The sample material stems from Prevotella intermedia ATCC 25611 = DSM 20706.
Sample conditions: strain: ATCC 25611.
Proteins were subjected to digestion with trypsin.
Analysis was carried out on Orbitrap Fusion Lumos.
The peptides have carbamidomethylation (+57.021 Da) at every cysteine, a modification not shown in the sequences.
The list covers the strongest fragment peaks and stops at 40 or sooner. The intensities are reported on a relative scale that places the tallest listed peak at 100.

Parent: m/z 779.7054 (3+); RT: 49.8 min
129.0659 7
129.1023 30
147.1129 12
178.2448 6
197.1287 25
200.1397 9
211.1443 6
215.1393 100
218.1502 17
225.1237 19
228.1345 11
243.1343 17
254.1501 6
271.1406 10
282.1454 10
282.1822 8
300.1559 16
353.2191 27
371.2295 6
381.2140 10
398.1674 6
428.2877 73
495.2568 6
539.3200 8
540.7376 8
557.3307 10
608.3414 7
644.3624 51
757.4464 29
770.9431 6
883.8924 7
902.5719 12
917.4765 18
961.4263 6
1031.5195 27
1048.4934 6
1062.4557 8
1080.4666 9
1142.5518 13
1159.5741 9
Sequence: EIGVNLESLAVQNCISEPLAK and an iron(III) ion in place of three protons (+52.911 Da), position not fixed by the fragments, 0.90
Peak identities: 147.1129 y1 | 218.1502 y2 | 428.2877 y4 | 557.3307 y5 | 644.3624 y6 | 757.4464 y7 | 917.4765 y8 | 1031.5195 y9 | 1159.5741 y10 | 243.1343 b2 | 300.1559 b3 | 129.1023 y1-H2O | 200.1397 y2-H2O | 539.3200 y5-H2O | 1142.5518 y10-NH3 | 961.4263 y17-NH3(2+) | 225.1237 b2-H2O | 282.1454 b3-H2O | 381.2140 b4-H2O | 495.2568 b5-H2O | 608.3414 b6-H2O | 215.1393 a2 | 211.1443 internal PL | 228.1345 internal NL | 271.1406 internal GVN | 282.1822 internal PLA | 371.2295 internal SLAV